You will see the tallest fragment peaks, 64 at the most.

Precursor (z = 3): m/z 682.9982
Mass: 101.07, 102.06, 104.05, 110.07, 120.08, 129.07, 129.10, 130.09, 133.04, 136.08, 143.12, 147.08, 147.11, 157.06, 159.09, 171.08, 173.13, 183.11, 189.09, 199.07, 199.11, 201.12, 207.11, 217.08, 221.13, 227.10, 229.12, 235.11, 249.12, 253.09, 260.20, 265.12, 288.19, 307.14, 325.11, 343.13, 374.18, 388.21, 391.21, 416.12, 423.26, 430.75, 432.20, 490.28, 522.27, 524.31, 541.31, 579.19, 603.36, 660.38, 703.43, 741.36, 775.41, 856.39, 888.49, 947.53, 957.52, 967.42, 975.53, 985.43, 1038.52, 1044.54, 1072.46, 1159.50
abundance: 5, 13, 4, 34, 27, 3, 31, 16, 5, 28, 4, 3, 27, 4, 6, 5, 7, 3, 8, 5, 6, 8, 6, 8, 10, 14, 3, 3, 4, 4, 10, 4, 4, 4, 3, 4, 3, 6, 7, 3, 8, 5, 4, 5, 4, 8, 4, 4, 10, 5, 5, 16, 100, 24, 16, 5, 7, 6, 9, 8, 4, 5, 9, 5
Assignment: SFRVLGDLSSEDGC(+57.02)TYLK
Confidence: confident, 99%
Elemental formula: C88H139N23O31S | Error: -0.0 ppm | Bonds covered: 15 of 17 | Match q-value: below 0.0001 | From protein: Methylcrotonoyl-CoA carboxylase subunit alpha, mitochondrial (Mccc1, Q99MR8) | Protein positions: 578-595 | Order taken from the database: S1-F2, G13-C14
What each peak is:
775.41: b7
129.10: y1-H2O
136.08: imm. Y
120.08: imm. F
147.11: y1
856.39: y7
741.36: y6
130.09: y1-NH3
888.49: b8
102.06: imm. E
260.20: y2
603.36: b5
1072.46: y9
975.53: b9
217.08: int. SE
985.43: y8
189.09: int. SE-CO
201.12: int. LS
423.26: y3
524.31: y4
957.52: b9-H2O
173.13: int. LS-CO
391.21: b3
207.11: a2
388.21: b7²⁺
967.42: y8-H2O
947.53: a9
1159.50: y10
490.28: b4
199.07: int. SE-H2O
133.04: imm. C(cam)
660.38: b6
1044.54: b10-H2O
265.12: int. TY
235.11: b2
374.18: b3-NH3
229.12: int. DL
183.11: int. LS-H2O

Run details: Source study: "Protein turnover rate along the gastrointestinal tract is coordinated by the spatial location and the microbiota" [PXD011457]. The sample was sourced from Mus musculus. Experimental condition: fraction: SAX fraction pH 3. The peptides result from digestion with trypsin. The spectra were recorded with HCD fragmentation.